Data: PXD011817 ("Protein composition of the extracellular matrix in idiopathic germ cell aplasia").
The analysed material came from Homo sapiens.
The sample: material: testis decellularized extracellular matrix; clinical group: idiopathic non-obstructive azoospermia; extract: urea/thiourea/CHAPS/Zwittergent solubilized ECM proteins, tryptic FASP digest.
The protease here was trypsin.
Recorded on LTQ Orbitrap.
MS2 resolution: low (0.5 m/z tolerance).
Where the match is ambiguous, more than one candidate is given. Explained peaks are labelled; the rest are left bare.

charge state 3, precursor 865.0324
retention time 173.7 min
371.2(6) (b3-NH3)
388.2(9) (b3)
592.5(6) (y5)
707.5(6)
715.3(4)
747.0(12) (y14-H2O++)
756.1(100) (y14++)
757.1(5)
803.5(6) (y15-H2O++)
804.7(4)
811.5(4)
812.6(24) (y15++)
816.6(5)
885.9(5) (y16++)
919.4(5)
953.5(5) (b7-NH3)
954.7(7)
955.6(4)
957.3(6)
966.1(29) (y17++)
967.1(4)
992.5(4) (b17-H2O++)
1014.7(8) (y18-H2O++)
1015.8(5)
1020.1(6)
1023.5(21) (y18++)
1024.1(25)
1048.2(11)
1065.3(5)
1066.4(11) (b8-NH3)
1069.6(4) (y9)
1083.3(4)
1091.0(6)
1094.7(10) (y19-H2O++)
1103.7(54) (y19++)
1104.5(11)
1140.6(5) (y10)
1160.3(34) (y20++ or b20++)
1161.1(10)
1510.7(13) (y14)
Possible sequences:
1. C[Carbamidomethyl]NLC[Carbamidomethyl]DC[Carbamidomethyl]FLPGTDATTC[Carbamidomethyl]DSETKK (confidence 0.99)
Mods: carbamidomethylation on C1, carbamidomethylation on C4, carbamidomethylation on C6 and carbamidomethylation on C16 | Chemical formula: C103H165N29O41S4 | Calculated mass: 2592.0601 Da | Error: +5.9 ppm | Intensity explained: 73% | Backbone bonds with an ion: 9 of 21 | Protein match: Laminin subunit alpha-2 (LAMA2, P24043) | Order not fixed by the main ion series: C1-L3, P9-D12, T14-D17, S18-K22